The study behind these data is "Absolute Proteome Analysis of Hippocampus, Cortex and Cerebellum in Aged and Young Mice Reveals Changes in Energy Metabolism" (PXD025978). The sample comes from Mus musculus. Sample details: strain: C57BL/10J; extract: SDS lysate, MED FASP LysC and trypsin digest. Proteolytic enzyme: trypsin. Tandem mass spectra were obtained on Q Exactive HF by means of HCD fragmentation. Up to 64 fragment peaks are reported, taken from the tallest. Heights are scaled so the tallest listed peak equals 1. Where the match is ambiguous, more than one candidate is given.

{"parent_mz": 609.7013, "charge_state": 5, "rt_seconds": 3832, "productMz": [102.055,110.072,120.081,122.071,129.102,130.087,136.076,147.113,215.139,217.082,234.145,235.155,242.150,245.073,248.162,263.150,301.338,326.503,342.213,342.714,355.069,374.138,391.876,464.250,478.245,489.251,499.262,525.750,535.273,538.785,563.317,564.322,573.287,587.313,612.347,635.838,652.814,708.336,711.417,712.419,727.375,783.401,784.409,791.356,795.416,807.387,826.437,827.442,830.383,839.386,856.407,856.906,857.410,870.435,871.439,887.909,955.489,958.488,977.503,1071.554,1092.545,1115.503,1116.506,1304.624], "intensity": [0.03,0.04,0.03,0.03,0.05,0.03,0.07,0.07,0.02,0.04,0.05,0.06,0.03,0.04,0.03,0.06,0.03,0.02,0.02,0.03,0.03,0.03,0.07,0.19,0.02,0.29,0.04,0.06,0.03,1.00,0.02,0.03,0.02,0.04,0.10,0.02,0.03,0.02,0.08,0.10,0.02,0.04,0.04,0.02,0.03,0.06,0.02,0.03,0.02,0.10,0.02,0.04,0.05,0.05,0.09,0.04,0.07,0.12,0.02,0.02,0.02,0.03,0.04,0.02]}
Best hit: IWRRSYDVPPPPM[Oxidation]EPDHPFYSNISK
Est. probability: 90%
Modified residues: oxidation on M13
Elemental formula: C140H202N36O39S
Theoretical neutral mass: 3043.4651 Da
Backbone bonds with an ion: 10 of 24
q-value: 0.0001
Protein's organism: Mus musculus
Neutral mass: 3043.470 Da
Residues whose order the peaks leave open: I1-D7, P12-E14, P15-D16, P18-I23
Fragment annotation: E immonium 102.055; H immonium 110.072; F immonium 120.081; y1-H2O 129.102; y1-NH3 130.087; Y immonium 136.076; y1 147.113; y2 234.145; b7+++ 326.503; internal-PM[Oxidation]E 374.138; b9+++ 391.876; y8++ 478.245; b7++ 489.251; b8++ 538.785; b9++ 587.313; b10++ 635.838; y11++ 652.814; y12-H2O++ 708.336; y14-CH4SO++ 807.387; y14-H2O++ 830.383; y14++ 839.386; y15++ 887.909; y8 955.489; b7 977.503; y9 1092.545; y11 1304.624
Likely co-fragmented peptide: AGRVDLVDESGYVPGYK, 3+, precursor 608.97. Ions: y4 464.250; b5 499.262; y5 563.317; b6 612.347; b7 711.417; y7 783.401; b8 826.437; y8 870.435